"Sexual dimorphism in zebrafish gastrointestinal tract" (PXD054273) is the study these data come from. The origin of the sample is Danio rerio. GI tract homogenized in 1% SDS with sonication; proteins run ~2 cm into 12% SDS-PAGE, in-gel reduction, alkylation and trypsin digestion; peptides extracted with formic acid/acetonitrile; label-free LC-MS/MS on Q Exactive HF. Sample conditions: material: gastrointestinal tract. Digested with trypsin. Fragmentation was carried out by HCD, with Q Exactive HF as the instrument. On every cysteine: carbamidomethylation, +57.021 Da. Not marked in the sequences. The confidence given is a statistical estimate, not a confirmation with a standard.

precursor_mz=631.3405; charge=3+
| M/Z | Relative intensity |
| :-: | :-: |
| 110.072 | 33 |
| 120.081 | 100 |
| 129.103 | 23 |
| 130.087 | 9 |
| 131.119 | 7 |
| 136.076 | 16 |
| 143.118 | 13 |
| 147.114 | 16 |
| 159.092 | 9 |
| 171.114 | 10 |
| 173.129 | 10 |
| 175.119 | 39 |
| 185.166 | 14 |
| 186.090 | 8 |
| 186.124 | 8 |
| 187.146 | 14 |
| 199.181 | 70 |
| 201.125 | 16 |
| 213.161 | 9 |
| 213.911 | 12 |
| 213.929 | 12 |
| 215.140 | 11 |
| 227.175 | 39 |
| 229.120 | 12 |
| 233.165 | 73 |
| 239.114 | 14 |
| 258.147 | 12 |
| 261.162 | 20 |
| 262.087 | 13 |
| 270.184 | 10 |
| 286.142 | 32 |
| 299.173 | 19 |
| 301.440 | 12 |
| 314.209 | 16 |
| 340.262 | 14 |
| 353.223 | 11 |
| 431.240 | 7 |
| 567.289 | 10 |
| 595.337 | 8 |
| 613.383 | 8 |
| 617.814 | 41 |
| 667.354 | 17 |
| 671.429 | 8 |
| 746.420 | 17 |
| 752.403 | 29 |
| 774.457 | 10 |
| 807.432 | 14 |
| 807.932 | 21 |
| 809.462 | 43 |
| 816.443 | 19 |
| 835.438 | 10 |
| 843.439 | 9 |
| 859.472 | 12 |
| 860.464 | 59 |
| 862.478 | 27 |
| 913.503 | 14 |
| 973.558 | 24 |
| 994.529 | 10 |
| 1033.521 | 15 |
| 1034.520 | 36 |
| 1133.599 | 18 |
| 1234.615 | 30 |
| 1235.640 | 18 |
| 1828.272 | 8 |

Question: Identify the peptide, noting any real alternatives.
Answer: FLQGLVTCINDGSALKR
Match probability: 99%

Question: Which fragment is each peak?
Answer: 120.081 -> immonium F, 143.118 -> internal GL-CO, 171.114 -> internal GL, 173.129 -> internal VT-CO, 175.119 -> y1, 185.166 -> internal LV-CO, 186.090 -> internal QG, 201.125 -> internal VT, 213.161 -> internal LV, 233.165 -> a2, 261.162 -> b2, 262.087 -> internal TC, 270.184 -> internal GLV, 299.173 -> internal LQG, 314.209 -> internal LVT, 567.289 -> y10^2+, 613.383 -> y6-H2O, 617.814 -> y11^2+, 667.354 -> y12^2+, 746.420 -> y7, 752.403 -> y14^2+, 807.432 -> y15-H2O^2+, 807.932 -> y15-NH3^2+, 816.443 -> y15^2+, 843.439 -> y8-NH3, 859.472 -> b16^2+, 860.464 -> y8, 973.558 -> y9, 1133.599 -> y10, 1234.615 -> y11

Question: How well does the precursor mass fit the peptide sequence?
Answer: +0.6 ppm, based on a calculated m/z of 631.3401.

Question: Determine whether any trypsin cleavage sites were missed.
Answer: The chain stayed uncut after K16, which makes 1.

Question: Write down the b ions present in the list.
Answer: b2 and b16.

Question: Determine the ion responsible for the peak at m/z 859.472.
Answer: Ion b16^2+ is the peak at m/z 859.472: the first 16 residues (FLQGLVTCINDGSALK), charge 2+.